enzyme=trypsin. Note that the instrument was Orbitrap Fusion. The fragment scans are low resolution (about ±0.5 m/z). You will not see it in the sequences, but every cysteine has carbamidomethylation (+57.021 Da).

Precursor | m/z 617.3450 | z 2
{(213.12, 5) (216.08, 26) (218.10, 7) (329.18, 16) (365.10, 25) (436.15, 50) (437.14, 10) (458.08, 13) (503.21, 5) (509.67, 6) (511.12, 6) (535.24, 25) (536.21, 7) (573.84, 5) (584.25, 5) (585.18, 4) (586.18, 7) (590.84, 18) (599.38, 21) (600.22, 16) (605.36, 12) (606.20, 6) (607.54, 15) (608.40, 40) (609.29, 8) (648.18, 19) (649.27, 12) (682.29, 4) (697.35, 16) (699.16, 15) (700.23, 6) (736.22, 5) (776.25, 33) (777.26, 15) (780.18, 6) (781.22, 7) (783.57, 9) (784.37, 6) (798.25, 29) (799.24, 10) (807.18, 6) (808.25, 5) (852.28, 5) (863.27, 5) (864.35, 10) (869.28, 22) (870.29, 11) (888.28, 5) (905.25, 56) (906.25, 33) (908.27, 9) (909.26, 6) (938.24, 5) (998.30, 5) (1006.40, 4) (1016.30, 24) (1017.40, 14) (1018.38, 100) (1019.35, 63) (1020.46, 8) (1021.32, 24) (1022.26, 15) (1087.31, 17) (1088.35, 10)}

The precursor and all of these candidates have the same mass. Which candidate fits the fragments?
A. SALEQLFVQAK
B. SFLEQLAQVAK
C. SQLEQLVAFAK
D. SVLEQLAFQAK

Answer: C (SQLEQLVAFAK). Series b and y, matched ions: 5 for A, 5 for B, 19 for C and 5 for D.

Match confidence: high
Labelled peaks:
- y2, 218.10
- y3, 365.10
- y4, 436.15
- y5, 535.24
- y6, 648.18
- y7, 776.25
- y8, 905.25
- y9, 1018.38
- y9++, 509.67
- y10++, 573.84
- b2, 216.08
- b3, 329.18
- b4, 458.08
- b5, 586.18
- b6, 699.16
- b7, 798.25
- b8, 869.28
- b9, 1016.30
- b10, 1087.31
- y8-NH3, 888.28
- b6-NH3, 682.29
- b7-H2O, 780.18
- b7-NH3, 781.22
- b8-NH3, 852.28
- b9-H2O, 998.30
- precursor-H2O++, 608.40
- y4 isotope, 437.14
- y5 isotope, 536.21
- b6 isotope, 700.23
- y7 isotope, 777.26
- b7 isotope, 799.24
- b8 isotope, 870.29
- y8 isotope, 906.25
- b9 isotope, 1017.40
- y9 isotope, 1019.35
- b10 isotope, 1088.35